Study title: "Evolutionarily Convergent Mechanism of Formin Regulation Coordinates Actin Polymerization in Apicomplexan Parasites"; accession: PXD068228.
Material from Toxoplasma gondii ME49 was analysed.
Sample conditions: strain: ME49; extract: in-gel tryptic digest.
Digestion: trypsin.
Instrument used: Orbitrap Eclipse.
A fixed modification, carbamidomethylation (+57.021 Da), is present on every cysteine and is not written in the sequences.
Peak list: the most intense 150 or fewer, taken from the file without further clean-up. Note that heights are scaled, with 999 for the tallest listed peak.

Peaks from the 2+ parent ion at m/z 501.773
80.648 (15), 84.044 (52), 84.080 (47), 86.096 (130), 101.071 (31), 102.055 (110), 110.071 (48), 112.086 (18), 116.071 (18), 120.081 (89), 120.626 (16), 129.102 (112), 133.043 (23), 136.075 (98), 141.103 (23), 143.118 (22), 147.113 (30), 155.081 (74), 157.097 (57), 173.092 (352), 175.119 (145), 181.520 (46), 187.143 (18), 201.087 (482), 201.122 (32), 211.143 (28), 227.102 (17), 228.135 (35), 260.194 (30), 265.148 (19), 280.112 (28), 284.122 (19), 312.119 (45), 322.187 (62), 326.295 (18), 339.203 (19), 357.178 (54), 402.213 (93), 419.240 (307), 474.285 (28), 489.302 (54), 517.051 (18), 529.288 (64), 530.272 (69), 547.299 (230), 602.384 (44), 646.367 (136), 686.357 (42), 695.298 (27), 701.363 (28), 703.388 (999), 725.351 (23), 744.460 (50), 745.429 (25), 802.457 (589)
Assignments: imm E-H2O 84.044, imm Q 101.071, imm E 102.055, imm R-NH3 112.086, imm F 120.081, int VG-CO 129.102, int VG 157.097, a2+ 173.092, y1+ 175.119, b2+ 201.087, int VQ 228.135, y2+ 322.187, b4+ 357.178, y3-NH3+ 402.213, y3+ 419.240, y4-H2O+ 529.288, y4-NH3+ 530.272, y4+ 547.299, y5+ 646.367, y6-NH3+ 686.357, y6+ 703.388, y7+ 802.457
Sequences that fit:
1. AEVGVQPFR (confidence 0.99)
Modified residues: none; Share of listed intensity explained: 78%; Cleavages seen: 7 of 8; From protein: RAP domain-containing protein (TGME49_214750, S8G4E7); Protein positions: 468-476